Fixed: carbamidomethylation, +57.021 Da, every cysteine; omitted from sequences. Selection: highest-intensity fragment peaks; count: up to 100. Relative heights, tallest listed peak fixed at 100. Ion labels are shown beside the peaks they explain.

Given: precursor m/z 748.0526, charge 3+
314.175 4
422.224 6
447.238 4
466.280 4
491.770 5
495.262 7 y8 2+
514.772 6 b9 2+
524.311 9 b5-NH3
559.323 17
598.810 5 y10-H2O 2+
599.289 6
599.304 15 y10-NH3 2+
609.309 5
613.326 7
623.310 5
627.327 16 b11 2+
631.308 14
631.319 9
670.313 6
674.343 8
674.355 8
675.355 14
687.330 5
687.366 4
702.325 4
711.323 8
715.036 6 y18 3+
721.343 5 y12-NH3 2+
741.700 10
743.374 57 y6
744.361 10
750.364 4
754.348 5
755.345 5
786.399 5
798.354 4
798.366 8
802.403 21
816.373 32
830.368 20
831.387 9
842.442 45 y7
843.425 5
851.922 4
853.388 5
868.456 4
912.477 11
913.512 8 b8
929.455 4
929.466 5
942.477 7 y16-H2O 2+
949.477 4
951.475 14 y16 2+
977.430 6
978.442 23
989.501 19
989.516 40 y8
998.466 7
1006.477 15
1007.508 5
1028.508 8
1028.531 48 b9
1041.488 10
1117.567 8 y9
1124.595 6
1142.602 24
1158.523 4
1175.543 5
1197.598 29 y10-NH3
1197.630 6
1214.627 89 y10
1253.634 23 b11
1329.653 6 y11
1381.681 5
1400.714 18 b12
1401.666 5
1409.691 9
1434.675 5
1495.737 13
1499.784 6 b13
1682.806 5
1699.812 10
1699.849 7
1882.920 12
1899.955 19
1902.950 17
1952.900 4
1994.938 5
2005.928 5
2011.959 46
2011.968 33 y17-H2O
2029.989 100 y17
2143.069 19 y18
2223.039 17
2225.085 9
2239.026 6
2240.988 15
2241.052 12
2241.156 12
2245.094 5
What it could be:
  VIQSIKN[+0.9840]EDPQFVNYFTAK, probability 75%
  VIQ[+0.9840]SIKNEDPQFVNYFTAK, probability 15%
  another sequence or form, probability 10%
Same sequence; the site is what is uncertain.
Measured neutral mass: 2241.136 Da

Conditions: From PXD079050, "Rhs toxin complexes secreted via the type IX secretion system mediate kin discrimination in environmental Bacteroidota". The sample was prepared from Chryseobacterium nematophagum. Recorded for this sample: material: culture supernatant (secreted proteins); genotype: wild type; time: overnight culture; extract: TCA precipitation. The protein sample was treated with trypsin for digestion. Instrument for these spectra: timsTOF HT.